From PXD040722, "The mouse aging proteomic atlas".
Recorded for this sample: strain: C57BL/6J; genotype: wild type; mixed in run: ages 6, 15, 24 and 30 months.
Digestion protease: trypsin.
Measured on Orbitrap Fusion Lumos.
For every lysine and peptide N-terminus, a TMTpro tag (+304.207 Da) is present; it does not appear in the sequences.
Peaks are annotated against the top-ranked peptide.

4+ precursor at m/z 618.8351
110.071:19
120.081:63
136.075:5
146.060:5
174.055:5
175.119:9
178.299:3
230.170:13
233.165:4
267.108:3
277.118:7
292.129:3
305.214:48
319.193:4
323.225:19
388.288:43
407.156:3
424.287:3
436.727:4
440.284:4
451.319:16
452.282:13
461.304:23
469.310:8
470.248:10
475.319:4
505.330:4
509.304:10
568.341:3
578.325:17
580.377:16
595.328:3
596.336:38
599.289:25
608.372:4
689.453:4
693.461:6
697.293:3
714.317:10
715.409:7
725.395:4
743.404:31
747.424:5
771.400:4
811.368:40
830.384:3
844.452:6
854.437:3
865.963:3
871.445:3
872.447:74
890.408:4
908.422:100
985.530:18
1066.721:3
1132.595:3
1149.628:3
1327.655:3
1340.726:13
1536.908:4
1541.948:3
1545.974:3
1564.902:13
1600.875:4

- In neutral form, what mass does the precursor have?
  The m/z less the proton mass (1.00728), all multiplied by 4, is 2471.311 Da.

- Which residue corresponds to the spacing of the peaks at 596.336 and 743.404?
  The two peaks differ by 147.068; this matches phenylalanine (F), residue mass 147.068.

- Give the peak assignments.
  y1 +R at 175.119, y4 +HTG at 470.248, y5 +E at 599.289, y6 +D at 714.317, y7 +P at 811.368, y8 +P at 908.422, y9 +K at 1340.726, y11 +IF at 1600.875, b1 +F at 452.282, b2 +G at 509.304, b3 +S at 596.336, b4 +F at 743.404, b5 +E at 872.447, b6 +I at 985.530, b7 +F at 1132.595, b8 +K at 1564.902, y6-NH3 at 697.293, y8-H2O at 890.408, b3-H2O at 578.325, b4-H2O at 725.395, b5-H2O at 854.437, a1 at 424.287, a3 at 568.341, a4 at 715.409, a5 at 844.452, a8 at 1536.908, internal EH at 267.108, internal FE at 277.118, internal GSF at 292.129, internal FK at 580.377, internal IFK at 693.461, imm(H) at 110.071, imm(F) at 120.081, intact tag at 305.214

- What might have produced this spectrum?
    FGSFEIFKPPDEHTGR - very strong, 99%